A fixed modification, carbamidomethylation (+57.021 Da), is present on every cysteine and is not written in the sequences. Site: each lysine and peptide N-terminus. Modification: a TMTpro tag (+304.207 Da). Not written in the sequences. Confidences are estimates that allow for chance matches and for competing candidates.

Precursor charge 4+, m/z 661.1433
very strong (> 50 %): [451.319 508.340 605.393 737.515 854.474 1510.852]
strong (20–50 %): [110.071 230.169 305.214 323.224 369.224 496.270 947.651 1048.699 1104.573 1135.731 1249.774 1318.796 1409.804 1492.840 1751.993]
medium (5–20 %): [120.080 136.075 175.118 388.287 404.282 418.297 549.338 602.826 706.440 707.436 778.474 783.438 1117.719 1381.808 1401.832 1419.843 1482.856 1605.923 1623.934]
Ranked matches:
1. KPLTSNCTIQIATPGK [confident, 99%]
PTMs: only the fixed ones; Molecular formula: C98[13C]21H204N24[15N]6O33S; Calculated mass: 2640.5454 Da; Mass error: -0.5 ppm; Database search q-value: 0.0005; Source protein: WD repeat-containing protein 43 (Wdr43, Q6ZQL4); Protein positions: 308-323; Taxon: Mus musculus; Observed mass: 2640.544 Da
Fragment matches: 305.214 (cleaved tag), 451.319 (y1+), 508.340 (y2+), 605.393 (y3+), 706.440 (y4+), 737.515 (b1+), 947.651 (b3+), 1048.699 (b4+), 1117.719 (b5-H2O+), 1135.731 (b5+), 1249.774 (b6+), 1381.808 (a7+), 1409.804 (b7+), 1482.856 (a8+), 1492.840 (b8-H2O+), 1510.852 (b8+), 1605.923 (b9-H2O+), 1623.934 (b9+), 1751.993 (b10+)

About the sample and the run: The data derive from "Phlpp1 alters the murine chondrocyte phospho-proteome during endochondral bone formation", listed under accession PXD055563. Organism of origin: Mus musculus. Sample details: material: chondrocytes; extract: total protein (unenriched); fraction: 09. The protein sample was treated with trypsin for digestion. Instrument of acquisition: Orbitrap Fusion Lumos.